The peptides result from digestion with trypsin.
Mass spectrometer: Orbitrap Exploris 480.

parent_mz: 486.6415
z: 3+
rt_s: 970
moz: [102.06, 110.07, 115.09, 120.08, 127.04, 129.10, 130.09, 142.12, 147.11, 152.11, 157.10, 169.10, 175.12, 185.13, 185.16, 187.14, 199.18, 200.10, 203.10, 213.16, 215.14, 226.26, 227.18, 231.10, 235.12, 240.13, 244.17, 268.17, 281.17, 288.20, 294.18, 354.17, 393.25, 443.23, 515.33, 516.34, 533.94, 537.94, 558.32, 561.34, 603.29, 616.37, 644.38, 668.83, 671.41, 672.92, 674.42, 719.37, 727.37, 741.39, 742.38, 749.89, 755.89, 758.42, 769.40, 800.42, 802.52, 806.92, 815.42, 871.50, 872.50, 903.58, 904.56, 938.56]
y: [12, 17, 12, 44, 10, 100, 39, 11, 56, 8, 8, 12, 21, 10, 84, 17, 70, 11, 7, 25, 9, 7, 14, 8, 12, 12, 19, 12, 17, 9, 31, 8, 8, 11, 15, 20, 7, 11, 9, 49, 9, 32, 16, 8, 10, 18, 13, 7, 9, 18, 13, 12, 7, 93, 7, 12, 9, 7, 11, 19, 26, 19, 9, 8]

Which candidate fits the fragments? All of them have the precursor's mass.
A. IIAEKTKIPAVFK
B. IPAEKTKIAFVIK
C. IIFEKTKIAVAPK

Answer A: IIAEKTKIPAVFK.

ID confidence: secure, 99%
Assigned peaks: {"imm. E": 102.06, "imm. F": 120.08, "y1-H2O": 129.10, "y1-NH3": 130.09, "y1": 147.11, "a2": 199.18, "b2": 227.18, "internal PAV": 268.17, "y5^2": 281.17, "y2": 294.18, "y3": 393.25, "y9^2": 516.34, "y5": 561.34, "y11^2": 616.37, "y12^2": 672.92, "y6": 674.42, "y7": 802.52, "y8": 903.58}